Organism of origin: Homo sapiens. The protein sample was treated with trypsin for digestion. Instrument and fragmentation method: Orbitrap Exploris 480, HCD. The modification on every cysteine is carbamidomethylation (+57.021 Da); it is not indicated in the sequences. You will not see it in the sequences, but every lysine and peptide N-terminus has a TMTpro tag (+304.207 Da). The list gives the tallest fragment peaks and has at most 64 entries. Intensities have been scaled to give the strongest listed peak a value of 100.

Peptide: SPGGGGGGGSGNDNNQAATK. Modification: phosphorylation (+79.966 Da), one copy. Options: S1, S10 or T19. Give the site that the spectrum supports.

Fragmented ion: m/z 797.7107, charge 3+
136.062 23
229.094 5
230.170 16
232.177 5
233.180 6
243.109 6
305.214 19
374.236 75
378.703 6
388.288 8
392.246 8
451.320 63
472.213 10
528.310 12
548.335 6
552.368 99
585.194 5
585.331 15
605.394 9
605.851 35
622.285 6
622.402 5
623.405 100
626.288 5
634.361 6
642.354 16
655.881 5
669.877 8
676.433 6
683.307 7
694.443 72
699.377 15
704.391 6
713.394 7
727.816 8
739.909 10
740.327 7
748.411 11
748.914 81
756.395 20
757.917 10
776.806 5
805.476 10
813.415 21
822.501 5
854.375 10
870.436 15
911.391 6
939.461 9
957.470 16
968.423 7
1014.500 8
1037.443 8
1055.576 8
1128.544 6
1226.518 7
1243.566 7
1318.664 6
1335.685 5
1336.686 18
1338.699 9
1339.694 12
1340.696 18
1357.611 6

With the modification at S1, the peptide reads S[Phospho]PGGGGGGGSGNDNNQAATK. A fit to b_1 at 472.213, b_7 at 854.375 and b_9 at 968.423 is obtained with S1 and not with S10. With the modification on S1 there is a fit to y_2 at 552.368, y_3 at 623.405 and y_4 at 694.443; with it on T19 there is not.

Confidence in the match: 99%
Labelled peaks: 229.09 int(NN), 243.11 int(NQ), 305.21 whole tag, 451.32 y_1, 472.21 b_1, 528.31 b_3-H3PO4, 552.37 y_2, 585.33 b_4-H3PO4, 605.39 y_3-H2O, 623.41 y_3, 626.29 b_3, 642.35 b_5-H3PO4, 676.43 y_4-H2O, 683.31 b_4, 694.44 y_4, 699.38 b_6-H3PO4, 740.33 b_5, 756.40 b_7-H3PO4, 805.48 y_5-NH3, 813.42 b_8-H3PO4, 822.50 y_5, 854.38 b_7, 870.44 b_9-H3PO4, 911.39 b_8, 957.47 b_10-H3PO4, 968.42 b_9, 1014.50 b_11-H3PO4, 1037.44 b_10-H2O, 1128.54 b_12-H3PO4, 1226.52 b_12, 1243.57 b_13-H3PO4, 1318.66 y_10-H2O, 1336.69 y_10, 1357.61 b_14-H3PO4